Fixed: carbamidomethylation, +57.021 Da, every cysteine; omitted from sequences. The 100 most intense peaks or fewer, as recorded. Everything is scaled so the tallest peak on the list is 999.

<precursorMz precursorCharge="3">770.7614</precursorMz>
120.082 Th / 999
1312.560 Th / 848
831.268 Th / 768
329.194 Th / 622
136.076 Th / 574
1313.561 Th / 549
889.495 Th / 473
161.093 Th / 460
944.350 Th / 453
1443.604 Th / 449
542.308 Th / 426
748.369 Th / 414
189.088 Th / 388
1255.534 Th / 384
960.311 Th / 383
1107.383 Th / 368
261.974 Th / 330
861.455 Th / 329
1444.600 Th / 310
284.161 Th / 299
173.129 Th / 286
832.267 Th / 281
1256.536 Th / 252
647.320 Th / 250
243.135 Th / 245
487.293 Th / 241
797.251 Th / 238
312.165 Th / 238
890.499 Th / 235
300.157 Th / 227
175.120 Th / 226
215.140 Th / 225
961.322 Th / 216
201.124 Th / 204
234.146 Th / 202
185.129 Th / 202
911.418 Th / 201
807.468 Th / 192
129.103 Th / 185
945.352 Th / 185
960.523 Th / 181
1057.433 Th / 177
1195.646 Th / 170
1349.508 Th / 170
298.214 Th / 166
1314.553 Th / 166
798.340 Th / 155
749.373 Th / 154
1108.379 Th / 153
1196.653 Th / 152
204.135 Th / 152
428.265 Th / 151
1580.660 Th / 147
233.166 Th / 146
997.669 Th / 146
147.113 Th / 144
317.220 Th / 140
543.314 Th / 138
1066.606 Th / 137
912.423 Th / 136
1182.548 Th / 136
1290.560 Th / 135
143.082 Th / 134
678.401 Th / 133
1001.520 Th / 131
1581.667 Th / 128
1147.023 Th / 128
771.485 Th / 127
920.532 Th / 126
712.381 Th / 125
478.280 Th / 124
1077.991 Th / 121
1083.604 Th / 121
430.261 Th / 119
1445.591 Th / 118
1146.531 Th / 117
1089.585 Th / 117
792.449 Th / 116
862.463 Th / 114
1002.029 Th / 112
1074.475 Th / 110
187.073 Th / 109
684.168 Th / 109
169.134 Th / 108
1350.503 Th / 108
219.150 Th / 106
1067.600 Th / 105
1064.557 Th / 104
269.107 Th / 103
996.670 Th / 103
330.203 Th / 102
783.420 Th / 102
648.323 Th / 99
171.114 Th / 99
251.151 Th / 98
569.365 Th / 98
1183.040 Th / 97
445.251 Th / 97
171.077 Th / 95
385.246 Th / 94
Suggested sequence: IALITGITGQDGSYLTEFLLGK [confident, 99%]
Elemental formula: C106H172N24O33; Calculated mass: 2309.2519 Da; Explained intensity: 15%; Bond coverage: 9 of 21; Protein match: GDP-mannose 4,6 dehydratase 2 (MUR1, P93031); Location: 30-51; Species: Arabidopsis thaliana
Fragment matches: 120.082 immonium F, 129.103 y1-H2O, 136.076 immonium Y, 147.113 y1, 185.129 b2, 204.135 y2, 298.214 b3, 317.220 y3, 542.308 y9++, 569.365 b6, 807.468 y7, 1083.604 b11

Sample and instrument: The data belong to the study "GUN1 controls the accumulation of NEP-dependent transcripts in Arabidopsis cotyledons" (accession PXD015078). The sample was obtained from Arabidopsis thaliana. Experimental condition: strain: Col-0; genotype: wild type; material: seedlings (cotyledons); treatment: lincomycin; time: 6 days after sowing; extract: soluble protein fraction. Digestion protease: trypsin. Instrument used: Q Exactive.